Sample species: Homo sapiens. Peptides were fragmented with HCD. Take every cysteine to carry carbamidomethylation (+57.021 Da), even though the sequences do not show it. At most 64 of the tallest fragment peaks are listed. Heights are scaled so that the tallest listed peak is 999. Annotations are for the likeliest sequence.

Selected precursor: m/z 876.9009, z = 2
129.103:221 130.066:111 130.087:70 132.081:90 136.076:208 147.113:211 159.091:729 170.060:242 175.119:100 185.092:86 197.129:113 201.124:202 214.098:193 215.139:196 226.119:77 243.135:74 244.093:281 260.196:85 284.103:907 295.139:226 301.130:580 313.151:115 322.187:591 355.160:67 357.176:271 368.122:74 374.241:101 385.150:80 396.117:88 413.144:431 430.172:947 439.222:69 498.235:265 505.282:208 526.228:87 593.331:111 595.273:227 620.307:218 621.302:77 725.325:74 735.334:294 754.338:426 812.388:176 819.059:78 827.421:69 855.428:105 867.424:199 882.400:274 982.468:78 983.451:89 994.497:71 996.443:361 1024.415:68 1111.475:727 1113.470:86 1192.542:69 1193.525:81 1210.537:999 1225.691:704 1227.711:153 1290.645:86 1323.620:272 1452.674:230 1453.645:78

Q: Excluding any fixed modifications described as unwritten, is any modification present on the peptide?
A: No, there is none to report.

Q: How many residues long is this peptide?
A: The peptide has 14 residues.

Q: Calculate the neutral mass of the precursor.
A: The calculation (m/z − 1.00728) × 2 returns 1751.787 Da.

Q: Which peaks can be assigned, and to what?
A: 1210.537 = y10, 430.172 = b3, 284.103 = b2-NH3, 159.091 = immonium W, 1111.475 = y9, 301.130 = b2, 413.144 = b3-NH3, 996.443 = y8, 735.334 = y6, 244.093 = internal-NE, 882.400 = y7, 1323.620 = y11, 357.176 = internal-NEI, 1452.674 = y12, 129.103 = y1-H2O, 620.307 = y5, 147.113 = y1, 505.282 = y4, 215.139 = internal-EI-CO, 374.241 = y3, 526.228 = b4-NH3, 260.196 = y2, 1193.525 = y10-NH3, 243.135 = internal-EI, 130.087 = y1-NH3, 1192.542 = y10-H2O

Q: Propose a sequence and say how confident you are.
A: WNEIVDNFDDMNLK
Confidence in the match: 99%
Lower-ranked matches: none

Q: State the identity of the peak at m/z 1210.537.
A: m/z 1210.537 is due to y10, that is, the last 10 residues (VDNFDDMNLK), charge 1+.

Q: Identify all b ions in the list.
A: b2 and b3.

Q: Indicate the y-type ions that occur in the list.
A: y1, y2, y3, y4, y5, y6, y7, y8, y9, y10, y11 and y12.